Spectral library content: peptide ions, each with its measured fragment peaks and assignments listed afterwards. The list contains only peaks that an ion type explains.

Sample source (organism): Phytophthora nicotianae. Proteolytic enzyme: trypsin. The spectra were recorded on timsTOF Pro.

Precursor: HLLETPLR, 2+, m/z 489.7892
251.15[39][b2] 346.23[16][b3-H2O] 364.24[28][b3] 368.23[46][y3-NH3] 385.25[24][y3]
469.28[13][y4-NH3] 480.79[33][p-H2O²⁺] 486.31[104][y4] 493.29[32][b4] 576.32[15][b5-H2O]
597.34[17][y5-H2O] 615.35[190][y5] 728.43[1000][y6] 841.52[598][y7] 978.57[655][p]
Confidence: 0.99

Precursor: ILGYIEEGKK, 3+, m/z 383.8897
199.18[110][a2] 277.15[82][int YI] 284.20[38][b3] 372.18[55][int IEE] 462.25[228][y8²⁺]
572.31[112][y5-H2O] 590.32[609][y5] 685.40[181][y6-H2O] 703.40[1000][y6] 866.46[344][y7]
923.49[278][y8] 1036.58[175][y9]
Confidence: 0.95

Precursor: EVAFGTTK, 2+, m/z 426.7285
248.16[54][y2] 362.20[23][y7²⁺] 388.22[61][y4-H2O] 389.20[20][y4-NH3] 406.23[276][y4]
429.22[11][b4-H2O] 553.30[451][y5] 606.33[70][y6-H2O] 624.34[1000][y6] 723.40[72][y7]
Confidence: 0.99

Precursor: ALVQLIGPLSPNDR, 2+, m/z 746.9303
355.23[11][int QLI] 384.26[11][a4] 412.26[88][b4] 454.30[26][int LVQL] 484.22[10][y4-NH3]
484.76[16][y9²⁺] 497.35[49][a5] 501.24[83][y4] 508.32[45][b5-NH3] 525.34[257][b5]
588.28[70][y5] 610.43[43][a6] 621.40[24][b6-NH3] 638.42[185][b6] 667.46[14][a7]
695.45[139][b7] 701.36[13][y6] 781.40[10][y7-NH3] 798.41[424][y7] 837.43[23][y8-H2O]
855.44[1000][y8] 905.59[29][b9] 968.52[537][y9] 1081.61[233][y10] 1192.64[24][y11-NH3]
1209.67[216][y11] 1492.86[113][p]
Confidence: 0.99